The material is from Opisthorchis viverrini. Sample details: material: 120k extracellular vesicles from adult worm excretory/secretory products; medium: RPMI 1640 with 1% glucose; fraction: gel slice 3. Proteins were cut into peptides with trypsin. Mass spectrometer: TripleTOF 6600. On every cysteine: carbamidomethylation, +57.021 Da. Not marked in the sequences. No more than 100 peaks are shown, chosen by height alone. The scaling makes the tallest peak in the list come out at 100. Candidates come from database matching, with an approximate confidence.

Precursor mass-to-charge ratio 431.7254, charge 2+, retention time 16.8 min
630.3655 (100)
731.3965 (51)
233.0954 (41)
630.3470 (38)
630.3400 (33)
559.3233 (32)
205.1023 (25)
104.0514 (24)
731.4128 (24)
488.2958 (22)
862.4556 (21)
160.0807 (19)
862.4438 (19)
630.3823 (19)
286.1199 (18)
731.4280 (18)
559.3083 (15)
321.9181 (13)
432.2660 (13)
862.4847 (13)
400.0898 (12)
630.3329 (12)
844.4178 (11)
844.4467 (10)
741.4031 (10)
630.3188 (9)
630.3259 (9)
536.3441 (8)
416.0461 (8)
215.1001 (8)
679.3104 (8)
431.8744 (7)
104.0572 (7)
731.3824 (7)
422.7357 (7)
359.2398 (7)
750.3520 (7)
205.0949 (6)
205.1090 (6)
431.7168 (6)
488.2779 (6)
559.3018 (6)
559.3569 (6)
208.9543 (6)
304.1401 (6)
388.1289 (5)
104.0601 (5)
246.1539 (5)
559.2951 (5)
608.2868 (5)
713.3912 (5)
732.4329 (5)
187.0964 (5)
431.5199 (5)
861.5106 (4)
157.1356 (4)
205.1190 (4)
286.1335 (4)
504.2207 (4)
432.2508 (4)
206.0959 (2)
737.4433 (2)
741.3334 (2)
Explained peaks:
  246.15 y2 +AR
  359.24 y3 +L
  488.28 y4 +E
  559.32 y5 +A
  630.37 y6 +A
  731.40 y7 +T
  233.10 b2 +MT
  504.22 b5 +AAE
  713.39 y7-H2O
  286.12 b3-H2O
  205.10 a2
  862.44 parent
  104.05 Imm-M
Peptide: MTAAELAR - 99%
Formula: C35H63N11O12S
Monoisotopic mass: 861.4378 Da
Backbone bonds with an ion: 6 of 7
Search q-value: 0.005
Measured neutral mass: 861.436 Da